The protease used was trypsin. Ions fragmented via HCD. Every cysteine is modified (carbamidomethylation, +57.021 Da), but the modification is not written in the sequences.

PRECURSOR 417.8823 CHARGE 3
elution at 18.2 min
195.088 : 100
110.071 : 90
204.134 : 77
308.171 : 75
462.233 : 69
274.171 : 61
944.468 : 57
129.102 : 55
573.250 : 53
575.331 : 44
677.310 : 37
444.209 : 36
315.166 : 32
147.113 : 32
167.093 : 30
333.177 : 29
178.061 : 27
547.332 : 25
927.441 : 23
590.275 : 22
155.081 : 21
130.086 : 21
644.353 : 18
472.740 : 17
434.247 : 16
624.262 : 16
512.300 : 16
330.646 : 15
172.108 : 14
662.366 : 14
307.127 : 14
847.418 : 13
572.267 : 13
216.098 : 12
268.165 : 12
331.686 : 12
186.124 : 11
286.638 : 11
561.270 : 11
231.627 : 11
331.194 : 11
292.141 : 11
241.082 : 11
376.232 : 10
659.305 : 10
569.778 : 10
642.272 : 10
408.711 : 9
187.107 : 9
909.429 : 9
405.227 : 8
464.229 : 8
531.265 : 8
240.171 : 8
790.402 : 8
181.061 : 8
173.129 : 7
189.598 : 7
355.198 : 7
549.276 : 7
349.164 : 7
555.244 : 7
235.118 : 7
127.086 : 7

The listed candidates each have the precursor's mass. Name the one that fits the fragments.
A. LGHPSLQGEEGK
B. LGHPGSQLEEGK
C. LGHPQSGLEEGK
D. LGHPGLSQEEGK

(D)
Matched b and y ions by option: 10 for A, 13 for B, 10 for C and 17 for D.

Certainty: confident, 99%
Peak labels:
y1 147.113
y2 204.134
y3 333.177
y3^2 167.093
y5 590.275
y6 677.310
y7 790.402
y8 847.418
y9 944.468
y9^2 472.740
y11^2 569.778
b3 308.171
b4 405.227
b5^2 231.627
b6 575.331
b7 662.366
b7^2 331.686
y1-H2O 129.102
y1-NH3 130.086
y2-H2O 186.124
y2-NH3 187.107
y3-H2O 315.166
y4-H2O 444.209
y5-H2O 572.267
y5-NH3 573.250
y5-H2O^2 286.638
y6-H2O 659.305
y6-NH3^2 330.646
y9-NH3 927.441
y9-NH3^2 464.229
y11-NH3^2 561.270
b7-H2O 644.353
a6 547.332
internal PG-CO 127.086
internal PG 155.081
internal GH 195.088
internal SQ 216.098
internal HP 235.118
internal PGL 268.165
internal GHP 292.141
internal GHPG 349.164
internal PGLS 355.198
immonium H 110.071